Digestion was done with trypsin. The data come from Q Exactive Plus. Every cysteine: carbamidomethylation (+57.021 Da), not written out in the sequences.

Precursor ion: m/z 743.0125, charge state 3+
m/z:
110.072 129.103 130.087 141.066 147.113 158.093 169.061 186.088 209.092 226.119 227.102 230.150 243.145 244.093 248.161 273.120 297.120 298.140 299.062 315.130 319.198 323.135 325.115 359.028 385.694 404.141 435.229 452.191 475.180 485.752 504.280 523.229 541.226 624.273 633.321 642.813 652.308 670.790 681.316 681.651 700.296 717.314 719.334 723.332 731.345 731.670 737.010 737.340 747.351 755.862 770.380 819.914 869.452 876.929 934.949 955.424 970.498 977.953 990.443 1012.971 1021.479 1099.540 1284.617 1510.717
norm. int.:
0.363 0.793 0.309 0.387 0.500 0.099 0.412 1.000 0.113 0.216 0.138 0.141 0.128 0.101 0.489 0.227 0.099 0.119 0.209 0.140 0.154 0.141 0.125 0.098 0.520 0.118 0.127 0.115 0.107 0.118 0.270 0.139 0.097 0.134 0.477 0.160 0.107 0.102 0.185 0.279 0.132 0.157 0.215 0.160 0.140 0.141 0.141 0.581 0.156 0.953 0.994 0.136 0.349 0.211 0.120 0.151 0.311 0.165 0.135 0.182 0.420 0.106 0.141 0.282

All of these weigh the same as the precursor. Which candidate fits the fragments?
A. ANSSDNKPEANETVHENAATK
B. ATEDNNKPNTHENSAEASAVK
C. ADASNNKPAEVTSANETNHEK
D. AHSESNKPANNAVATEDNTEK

Candidate A. For the b and y ions, the match counts are 25 for A, 1 for B, 1 for C and 2 for D.

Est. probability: 0.99
Interpreted peaks:
110.072 Imm-H
129.103 y1-18
130.087 y1-17
147.113 y1
158.093 a2
169.061 b2-17
186.088 b2
209.092 internal PE-18
227.102 internal PE
230.150 y2-18
243.145 internal NK
244.093 internal NE
248.161 y2
273.120 b3
297.120 internal EAN-18
298.140 internal PEA
315.130 internal EAN
319.198 y3
385.694 y7^2
404.141 internal NSSD
435.229 y8^2
452.191 internal HENA
475.180 b5
485.752 y9^2
504.280 y5
541.226 internal PEANE
633.321 y6
642.813 y12^2
652.308 y18^3
670.790 b13-18^2
681.316 y19^3
681.651 y19^3 13C
700.296 b7-17
717.314 b7
719.334 y20^3
737.010 prec-18^3
737.340 prec-17^3
747.351 y14-17^2
755.862 y14^2
770.380 y7
819.914 y15^2
869.452 y8
876.929 y16^2
970.498 y9
977.953 y18^2
990.443 b19^2
1012.971 y19-17^2
1021.479 y19^2
1099.540 y10
1284.617 y12
1510.717 y14